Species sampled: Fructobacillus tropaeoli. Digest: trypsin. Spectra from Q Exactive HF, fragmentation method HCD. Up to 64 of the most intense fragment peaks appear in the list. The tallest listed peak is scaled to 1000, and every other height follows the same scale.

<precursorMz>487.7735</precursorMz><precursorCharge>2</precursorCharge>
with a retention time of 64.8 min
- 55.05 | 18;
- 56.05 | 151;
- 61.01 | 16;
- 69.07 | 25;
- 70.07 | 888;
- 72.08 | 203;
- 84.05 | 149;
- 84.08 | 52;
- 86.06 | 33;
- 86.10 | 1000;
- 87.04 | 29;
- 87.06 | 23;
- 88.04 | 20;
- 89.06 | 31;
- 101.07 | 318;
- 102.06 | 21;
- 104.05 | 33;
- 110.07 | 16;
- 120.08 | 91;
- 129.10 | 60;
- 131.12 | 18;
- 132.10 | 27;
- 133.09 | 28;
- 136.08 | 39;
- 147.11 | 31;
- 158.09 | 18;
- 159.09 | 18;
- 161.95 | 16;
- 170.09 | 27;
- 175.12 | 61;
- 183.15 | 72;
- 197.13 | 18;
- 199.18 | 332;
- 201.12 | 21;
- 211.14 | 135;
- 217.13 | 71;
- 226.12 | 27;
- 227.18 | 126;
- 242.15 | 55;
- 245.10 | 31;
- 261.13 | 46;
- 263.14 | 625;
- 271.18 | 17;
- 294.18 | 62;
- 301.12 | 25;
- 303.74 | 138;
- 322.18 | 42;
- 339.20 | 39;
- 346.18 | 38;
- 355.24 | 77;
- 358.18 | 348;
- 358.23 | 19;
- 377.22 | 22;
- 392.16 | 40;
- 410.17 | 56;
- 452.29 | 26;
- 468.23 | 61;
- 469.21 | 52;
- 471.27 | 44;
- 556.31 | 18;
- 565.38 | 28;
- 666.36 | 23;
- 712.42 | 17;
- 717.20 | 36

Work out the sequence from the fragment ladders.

Precursor m/z 487.7735 at 2+ works out to 973.532 Da neutral mass.

b ladder from the N-terminus, baseline proton = 1.007:
b2 227.18: +226.17 = perhaps L/I + L/I
b3 355.24: +128.06 = Q
b4 452.29: +97.05 = P
b5 565.38: +113.09 = L/I
b6 712.42: +147.04 = M(+15.99)
The whole peptide (MH+ - H2O) lies 244.11 above the last b ion, matching a gap that fits F + P, or L/I + M (order open)

That gives <gap 226.17>QPLM[+15.9949]<gap 244.11>; these steps do not settle the rest. L stands for leucine or isoleucine, which have the same mass.

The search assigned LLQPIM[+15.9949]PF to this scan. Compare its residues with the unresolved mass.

LL weighs 226.168, for the gap of 226.17.
PF weighs 244.121, for the gap of 244.11.
The whole peptide comes to 973.531 Da, against 973.532 measured.

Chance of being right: 95%
Peaks accounted for: 70.07 [imm(P)]; 84.05 [imm(Q-17)]; 86.10 [imm(L/I)]; 101.07 [imm(Q)]; 104.05 [imm(M)]; 120.08 [imm(F)]; 183.15 [internal-PI-28]; 199.18 [a2]; 211.14 [internal-PI]; 226.12 [internal-QP]; 227.18 [b2]; 242.15 [internal-LQ]; 245.10 [internal-M[+15.9949]P]; 261.13 [internal-IM[+15.9949]]; 263.14 [y2]; 339.20 [internal-LQP]; 346.18 [y3-64]; 355.24 [b3]; 358.18 [internal-PIM[+15.9949]]; 392.16 [y3-18]; 410.17 [y3]; 452.29 [b4]; 556.31 [y5-64]; 565.38 [b5]; 712.42 [b6]